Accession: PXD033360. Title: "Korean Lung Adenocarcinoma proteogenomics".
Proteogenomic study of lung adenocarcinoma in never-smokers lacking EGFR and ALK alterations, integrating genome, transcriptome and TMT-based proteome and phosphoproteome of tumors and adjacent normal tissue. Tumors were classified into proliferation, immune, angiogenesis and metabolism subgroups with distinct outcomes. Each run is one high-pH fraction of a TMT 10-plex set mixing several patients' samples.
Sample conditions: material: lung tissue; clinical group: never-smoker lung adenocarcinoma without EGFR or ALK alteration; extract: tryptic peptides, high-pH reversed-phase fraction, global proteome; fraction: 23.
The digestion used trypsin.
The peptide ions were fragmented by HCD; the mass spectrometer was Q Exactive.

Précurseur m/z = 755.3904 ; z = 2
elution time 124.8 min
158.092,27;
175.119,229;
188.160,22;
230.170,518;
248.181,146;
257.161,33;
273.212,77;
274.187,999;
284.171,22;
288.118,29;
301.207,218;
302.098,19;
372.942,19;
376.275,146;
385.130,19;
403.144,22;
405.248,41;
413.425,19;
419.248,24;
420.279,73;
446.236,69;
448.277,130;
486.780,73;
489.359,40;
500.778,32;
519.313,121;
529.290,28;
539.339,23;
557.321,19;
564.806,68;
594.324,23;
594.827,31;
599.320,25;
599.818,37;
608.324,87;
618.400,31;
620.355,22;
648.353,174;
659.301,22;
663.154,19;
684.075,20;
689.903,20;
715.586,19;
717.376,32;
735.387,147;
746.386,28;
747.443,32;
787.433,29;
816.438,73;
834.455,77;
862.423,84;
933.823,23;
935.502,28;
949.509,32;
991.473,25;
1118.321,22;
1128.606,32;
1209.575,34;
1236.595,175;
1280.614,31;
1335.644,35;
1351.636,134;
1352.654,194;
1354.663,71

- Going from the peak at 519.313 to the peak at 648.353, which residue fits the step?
  A gap of 129.040 fits glutamate (E), residue mass 129.043.

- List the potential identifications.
  [TMT6plex]-AFAESVTEGDVR
Match probability: 0.99

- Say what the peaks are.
  y1 (175.12) | y2 (274.19) | y4 (446.24) | y8 (862.42) | y9 (991.47) | y11 (1209.58) | b1 (301.21) | b2 (448.28) | b3 (519.31) | b4 (648.35) | b5 (735.39) | b6 (834.46) | b7 (935.50) | b10 (1236.60) | y1-NH3 (158.09) | y2-NH3 (257.16) | y6-NH3 (659.30) | b5-H2O (717.38) | b6-H2O (816.44) | a1 (273.21) | a2 (420.28) | p-H2O++ (746.39) | int AES (288.12) | int EGD (302.10) | int TEGD (403.14) | whole tag (230.17)

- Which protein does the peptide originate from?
  Dihydrolipoyllysine-residue succinyltransferase component of 2-oxoglutarate dehydrogenase complex, mitochondrial (DLST, P36957), residues 77 to 88.